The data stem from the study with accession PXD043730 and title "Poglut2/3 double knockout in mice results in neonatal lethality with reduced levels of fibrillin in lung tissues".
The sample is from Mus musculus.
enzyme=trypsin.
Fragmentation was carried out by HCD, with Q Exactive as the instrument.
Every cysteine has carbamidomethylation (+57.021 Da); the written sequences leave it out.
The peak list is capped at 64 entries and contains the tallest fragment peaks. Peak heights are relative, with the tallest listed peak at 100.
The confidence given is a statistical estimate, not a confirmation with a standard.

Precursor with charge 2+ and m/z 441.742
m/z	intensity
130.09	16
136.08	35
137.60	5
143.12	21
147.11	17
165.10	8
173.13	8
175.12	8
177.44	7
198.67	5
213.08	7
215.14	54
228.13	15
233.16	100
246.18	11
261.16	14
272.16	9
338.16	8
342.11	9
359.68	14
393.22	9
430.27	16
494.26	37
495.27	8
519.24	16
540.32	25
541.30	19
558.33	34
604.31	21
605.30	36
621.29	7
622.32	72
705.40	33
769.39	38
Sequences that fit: {"LFQTM(ox)VK": "99%"}
Modifications: oxidation on M5; Molecular formula: C40H67N9O11S; Explained intensity: 61%; Bonds covered: 6 of 6; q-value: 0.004; Protein match: Plasminogen activator inhibitor 1 (Serpine1, P22777); Observed mass: 881.469 Da
Interpreted peaks: 147.11 = y(1), 246.18 = y(2), 393.22 = y(3), 494.26 = y(4), 622.32 = y(5), 769.39 = y(6), 261.16 = b(2), 130.09 = y(1)-17, 430.27 = y(4)-64, 558.33 = y(5)-64, 604.31 = y(5)-18, 605.30 = y(5)-17, 705.40 = y(6)-64, 233.16 = a(2)